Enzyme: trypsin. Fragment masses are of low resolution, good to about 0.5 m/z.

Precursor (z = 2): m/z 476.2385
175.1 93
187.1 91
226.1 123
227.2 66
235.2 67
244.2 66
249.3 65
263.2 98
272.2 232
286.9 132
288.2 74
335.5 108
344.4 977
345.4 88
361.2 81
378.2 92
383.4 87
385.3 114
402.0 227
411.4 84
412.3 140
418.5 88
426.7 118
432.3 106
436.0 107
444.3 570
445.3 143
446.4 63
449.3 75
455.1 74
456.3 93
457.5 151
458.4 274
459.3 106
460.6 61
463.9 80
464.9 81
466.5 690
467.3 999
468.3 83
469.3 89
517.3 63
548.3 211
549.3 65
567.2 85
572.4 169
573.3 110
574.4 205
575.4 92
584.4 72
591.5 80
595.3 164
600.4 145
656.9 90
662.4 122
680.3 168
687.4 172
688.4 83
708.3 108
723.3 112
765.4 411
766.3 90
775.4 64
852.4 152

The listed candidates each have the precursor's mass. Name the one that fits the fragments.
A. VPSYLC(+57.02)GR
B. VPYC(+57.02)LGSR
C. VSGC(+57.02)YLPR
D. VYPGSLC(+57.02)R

Answer: C

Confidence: 0.99
Fragment ions: 175.1 -> y1 +R, 272.2 -> y2 +P, 385.3 -> y3 +L, 548.3 -> y4 +Y, 708.3 -> y5 +C(+57.02), 765.4 -> y6 +G, 383.4 -> y6(2+), 852.4 -> y7 +S, 426.7 -> y7(2+), 187.1 -> b2 +VS, 244.2 -> b3 +G, 567.2 -> b5 +C(+57.02)Y, 680.3 -> b6 +L, 226.1 -> b3-H2O, 662.4 -> b6-H2O, 467.3 -> p-H2O(2+), 766.3 -> y6 isotope